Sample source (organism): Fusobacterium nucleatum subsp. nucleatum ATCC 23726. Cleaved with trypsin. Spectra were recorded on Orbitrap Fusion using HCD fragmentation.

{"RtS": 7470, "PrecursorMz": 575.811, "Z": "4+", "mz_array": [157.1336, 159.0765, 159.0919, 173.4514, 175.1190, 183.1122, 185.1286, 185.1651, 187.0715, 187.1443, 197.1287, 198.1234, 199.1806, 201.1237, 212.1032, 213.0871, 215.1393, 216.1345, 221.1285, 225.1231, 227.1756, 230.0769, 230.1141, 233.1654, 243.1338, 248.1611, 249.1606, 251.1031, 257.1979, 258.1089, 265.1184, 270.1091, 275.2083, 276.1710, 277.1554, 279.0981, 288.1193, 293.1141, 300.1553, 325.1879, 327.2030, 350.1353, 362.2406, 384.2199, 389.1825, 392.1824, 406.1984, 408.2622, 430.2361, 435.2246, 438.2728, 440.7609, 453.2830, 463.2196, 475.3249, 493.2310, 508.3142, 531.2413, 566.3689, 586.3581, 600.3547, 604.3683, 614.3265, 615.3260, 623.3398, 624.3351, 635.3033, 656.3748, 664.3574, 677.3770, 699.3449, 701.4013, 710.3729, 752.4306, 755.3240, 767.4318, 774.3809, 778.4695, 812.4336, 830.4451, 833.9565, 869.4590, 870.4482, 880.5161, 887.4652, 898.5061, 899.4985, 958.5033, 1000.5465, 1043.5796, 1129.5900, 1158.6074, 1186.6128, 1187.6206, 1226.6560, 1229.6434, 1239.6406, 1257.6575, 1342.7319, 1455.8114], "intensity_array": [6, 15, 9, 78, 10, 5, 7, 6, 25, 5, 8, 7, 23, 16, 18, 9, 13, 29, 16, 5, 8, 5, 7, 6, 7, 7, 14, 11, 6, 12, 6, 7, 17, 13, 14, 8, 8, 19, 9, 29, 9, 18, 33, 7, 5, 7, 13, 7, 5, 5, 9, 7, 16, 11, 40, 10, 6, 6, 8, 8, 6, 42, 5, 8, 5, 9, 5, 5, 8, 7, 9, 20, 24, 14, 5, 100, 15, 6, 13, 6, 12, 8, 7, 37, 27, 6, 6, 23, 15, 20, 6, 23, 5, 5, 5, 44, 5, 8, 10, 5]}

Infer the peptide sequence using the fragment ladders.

The neutral mass is 2299.215 Da for the 4+ precursor at m/z 575.811.

y-ion ladder, read starting at the C-terminus, from H2O plus a proton (19.018):
y2 275.2083: +256.1905 = maybe K + K
y3 362.2406: +87.0323 = S
y4 475.3249: +113.0843 = L/I
y5 604.3683: +129.0434 = E
y6 767.4318: +163.0635 = Y
y7 880.5161: +113.0843 = L/I
y8 1043.5796: +163.0635 = Y
y9 1158.6074: +115.0278 = D
y10 1229.6434: +71.0360 = A
y11 1342.7319: +113.0885 = L/I
y12 1455.8114: +113.0795 = L/I
Spacing between the final y ion and MH+: 844.41 = an unread stretch

b ladder from the N-terminus, baseline proton = 1.007:
b? 258.1089: +257.1016 = possibly A + W, or C(+57.02) + P, or E + Q
b? 958.5033: +700.3944 = an unread stretch
b? 1257.6575: +299.1542 = possibly L/I + W

Given the precursor mass, the b ion at 258.1089 and the y ion at 1455.8114 break bonds that are 587.31 apart: an unread stretch

That gives [gap 257.1016][gap 587.31]LLADYLYELS[gap 256.1905]; these steps do not settle the rest. Any L could be I.

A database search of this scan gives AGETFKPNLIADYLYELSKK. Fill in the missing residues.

257.1016: AGE, 257.101 by calculation
587.31: TFKPN, 587.307 by calculation
256.1905: KK, 256.190 by calculation
The peptide's calculated mass is 2299.210 Da.

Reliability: 0.99
Fragment ions:
- y2, 275.21
- y3, 362.24
- y4, 475.32
- y5, 604.37
- y6, 767.43
- y6++, 384.22
- y7, 880.52
- y7++, 440.76
- y8, 1043.58
- y9, 1158.61
- y10, 1229.64
- y10++, 615.33
- y11, 1342.73
- y12, 1455.81
- y14++, 833.96
- b3, 258.11
- b9, 958.50
- b12, 1257.66
- y2-H2O, 257.20
- y5-H2O, 586.36
- b12-H2O, 1239.64
- a3, 230.11
- GET-H2O internal, 270.11
- GET internal, 288.12
- IAD internal, 300.16
- PNL internal, 325.19
- ADY internal, 350.14
- DYL internal, 392.18
- LYE internal, 406.20
- PNLI internal, 438.27
- KPNL internal, 453.28
- IADY internal, 463.22
- YELS internal, 493.23
- PNLIAD internal, 624.34